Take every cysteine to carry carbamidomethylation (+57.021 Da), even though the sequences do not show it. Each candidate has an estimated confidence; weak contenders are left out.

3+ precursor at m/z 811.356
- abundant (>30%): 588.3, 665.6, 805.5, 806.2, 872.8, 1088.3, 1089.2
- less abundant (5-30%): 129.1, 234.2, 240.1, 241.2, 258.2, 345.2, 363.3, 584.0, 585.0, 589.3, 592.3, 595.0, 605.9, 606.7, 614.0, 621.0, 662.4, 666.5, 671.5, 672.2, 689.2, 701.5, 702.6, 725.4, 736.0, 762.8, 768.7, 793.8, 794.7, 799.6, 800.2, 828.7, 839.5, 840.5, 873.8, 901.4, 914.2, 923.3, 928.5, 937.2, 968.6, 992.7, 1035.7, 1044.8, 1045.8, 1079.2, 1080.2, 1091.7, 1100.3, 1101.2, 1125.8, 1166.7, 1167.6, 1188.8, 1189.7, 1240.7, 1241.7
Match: EKSSQESGEETGSQENHPQESK [0.99]
Modified residues: none; Molecular formula: C95H150N30O45; Theoretical neutral mass: 2431.0371 Da; Matched intensity: 53%; Cleavages seen: 14 of 21; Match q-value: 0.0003; Precursor neutral mass: 2431.046 Da; Residues the ladder does not order: S4-Q5, S7-E9, E10-T11, S13-Q14, P18-Q19, S21-K22
Ions assigned: 234.2 (y2 +SK), 363.3 (y3 +E), 588.3 (y5 +PQ), 725.4 (y6 +H), 839.5 (y7 +N), 968.6 (y8 +E), 592.3 (y10 2+ +SQ), 1240.7 (y11 +G), 621.0 (y11 2+), 736.0 (y13 2+ +ET), 872.8 (y16 2+ +SGE), 937.2 (y17 2+ +E), 1044.8 (y19 2+ +SQ), 1088.3 (y20 2+ +S), 768.7 (y21 3+ +K), 258.2 (b2 +EK), 689.2 (b6), 923.3 (b17 2+), 1100.3 (b20 2+ +PQE), 129.1 (y1-H2O), 1079.2 (y20-H2O 2+), 240.1 (b2-H2O), 671.5 (y12 2+ or b6-H2O), 1035.7 (b19 2+ or y19-H2O 2+), 805.5 (precursor-H2O 3+), 589.3 (y5 iso1), 1241.7 (y11 iso1)

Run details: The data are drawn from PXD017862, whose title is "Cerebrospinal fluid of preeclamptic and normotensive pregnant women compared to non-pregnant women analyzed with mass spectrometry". The sample was taken from Homo sapiens. Experimental condition: material: cerebrospinal fluid. The enzyme used for digestion was trypsin. The spectra were recorded on Orbitrap Fusion Lumos. Low-resolution MS/MS; allow 0.5 m/z on fragment masses.